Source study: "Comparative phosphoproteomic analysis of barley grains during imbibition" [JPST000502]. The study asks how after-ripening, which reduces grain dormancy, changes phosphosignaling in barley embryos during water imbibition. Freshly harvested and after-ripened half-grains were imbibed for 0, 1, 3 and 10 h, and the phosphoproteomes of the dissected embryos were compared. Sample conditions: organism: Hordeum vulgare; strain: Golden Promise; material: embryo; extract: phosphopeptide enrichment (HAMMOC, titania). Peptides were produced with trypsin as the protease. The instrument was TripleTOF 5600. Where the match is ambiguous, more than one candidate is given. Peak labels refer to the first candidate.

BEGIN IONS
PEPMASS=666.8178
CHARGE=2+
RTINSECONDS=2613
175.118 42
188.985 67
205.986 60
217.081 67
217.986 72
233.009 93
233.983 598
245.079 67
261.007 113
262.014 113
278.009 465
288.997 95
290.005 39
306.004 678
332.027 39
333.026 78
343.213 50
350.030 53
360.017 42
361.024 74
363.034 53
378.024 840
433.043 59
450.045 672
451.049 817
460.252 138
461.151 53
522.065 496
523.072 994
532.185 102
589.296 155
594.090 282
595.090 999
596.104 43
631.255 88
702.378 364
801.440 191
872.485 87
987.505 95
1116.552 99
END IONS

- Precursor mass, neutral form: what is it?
  A neutral mass of 1331.621 Da follows from (m/z − 1.00728) × 2.

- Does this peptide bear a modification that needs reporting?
  Nope.

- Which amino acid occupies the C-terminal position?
  Arginine, R.

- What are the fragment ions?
  y1 (175.118), b2 (217.081), y4 (460.252), b4 (461.151), b5 (532.185), y5 (589.296), b6 (631.255), y6 (702.378), y7 (801.440), y8 (872.485), y9 (987.505), y10 (1116.552)

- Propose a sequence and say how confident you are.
    TDEDAVIEGLDR (confident, 99%)

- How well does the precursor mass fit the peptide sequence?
  Compared with the calculated m/z (666.8175), the error amounts to +0.4 ppm.

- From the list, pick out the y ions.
  y1, y4, y5, y6, y7, y8, y9 and y10.